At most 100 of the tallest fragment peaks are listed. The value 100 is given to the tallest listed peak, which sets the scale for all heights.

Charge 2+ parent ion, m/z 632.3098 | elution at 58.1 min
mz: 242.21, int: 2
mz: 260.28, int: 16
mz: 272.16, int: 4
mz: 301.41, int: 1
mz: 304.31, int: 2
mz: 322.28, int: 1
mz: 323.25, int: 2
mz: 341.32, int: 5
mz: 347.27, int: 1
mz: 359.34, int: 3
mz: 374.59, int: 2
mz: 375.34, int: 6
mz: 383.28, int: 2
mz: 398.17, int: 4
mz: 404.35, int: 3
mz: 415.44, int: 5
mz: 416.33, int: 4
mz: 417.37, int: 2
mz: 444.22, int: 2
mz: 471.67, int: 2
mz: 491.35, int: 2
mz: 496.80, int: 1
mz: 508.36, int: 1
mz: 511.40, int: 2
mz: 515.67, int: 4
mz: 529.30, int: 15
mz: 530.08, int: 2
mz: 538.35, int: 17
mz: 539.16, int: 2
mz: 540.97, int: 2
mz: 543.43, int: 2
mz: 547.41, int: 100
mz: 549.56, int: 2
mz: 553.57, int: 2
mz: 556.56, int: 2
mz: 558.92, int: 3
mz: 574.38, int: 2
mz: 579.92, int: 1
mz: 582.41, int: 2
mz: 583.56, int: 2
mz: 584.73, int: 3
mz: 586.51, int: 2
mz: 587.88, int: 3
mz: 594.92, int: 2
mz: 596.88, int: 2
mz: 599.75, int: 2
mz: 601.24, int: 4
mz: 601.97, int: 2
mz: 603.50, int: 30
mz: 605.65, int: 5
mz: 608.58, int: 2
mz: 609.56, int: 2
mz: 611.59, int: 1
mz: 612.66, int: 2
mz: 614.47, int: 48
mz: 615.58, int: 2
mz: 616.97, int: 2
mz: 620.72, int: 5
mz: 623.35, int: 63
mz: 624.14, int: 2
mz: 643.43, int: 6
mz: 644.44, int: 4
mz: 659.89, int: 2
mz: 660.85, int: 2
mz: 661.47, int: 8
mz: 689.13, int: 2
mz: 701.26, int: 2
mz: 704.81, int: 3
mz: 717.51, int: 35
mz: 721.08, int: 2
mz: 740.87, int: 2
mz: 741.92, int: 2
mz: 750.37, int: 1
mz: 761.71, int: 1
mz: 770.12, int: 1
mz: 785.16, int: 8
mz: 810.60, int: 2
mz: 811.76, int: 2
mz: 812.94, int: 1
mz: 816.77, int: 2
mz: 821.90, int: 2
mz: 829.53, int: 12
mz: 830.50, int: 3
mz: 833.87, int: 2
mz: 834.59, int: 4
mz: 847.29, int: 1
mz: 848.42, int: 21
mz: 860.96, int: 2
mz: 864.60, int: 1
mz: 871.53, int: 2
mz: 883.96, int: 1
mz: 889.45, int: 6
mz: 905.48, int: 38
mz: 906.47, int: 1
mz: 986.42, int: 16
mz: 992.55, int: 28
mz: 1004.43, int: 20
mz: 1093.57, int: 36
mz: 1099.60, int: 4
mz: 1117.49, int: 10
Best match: AVTSGMNPMDLK - 0.99
PTMs: none
Intensity explained: 69%
Cleavages seen: 10 of 11
Precursor neutral mass: 1262.605 Da
Order taken from the database: P8-M9
Fragment matches: y(2) (260.28), b(3) (272.16), b(4)-H2O (341.32), y(3) (375.34), b(5)-H2O (398.17), b(6)-H2O (529.30), y(10)-H2O++ (538.35), b(6) or y(10)++ (547.41), y(11)++ (596.88), y(5) (603.50), p-H2O++ (623.35), b(7)-H2O (643.43), b(7) (661.47), y(6) (717.51), y(7) (848.42), b(9) (889.45), y(8) (905.48), y(8) 13C (906.47), b(10)-H2O (986.42), y(9) (992.55), b(10) (1004.43), y(10) (1093.57), b(11)-H2O (1099.60), b(11) (1117.49)

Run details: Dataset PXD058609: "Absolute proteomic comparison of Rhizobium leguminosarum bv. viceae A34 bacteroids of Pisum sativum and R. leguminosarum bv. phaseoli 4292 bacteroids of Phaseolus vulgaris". Bacteroid proteomes of near isogenic Rhizobium leguminosarum strains were compared between pea nodules (bv. viciae A34) and common bean nodules (bv. phaseoli 4292). Absolute protein abundance was measured with a Hi3 spike-in standard, using three biological replicates each run three times. Sample details: material: root nodule bacteroids. Digested with trypsin. Recorded with CID fragmentation (instrument: LTQ Orbitrap). Fragments were measured at unit resolution, so match them within 0.5 m/z.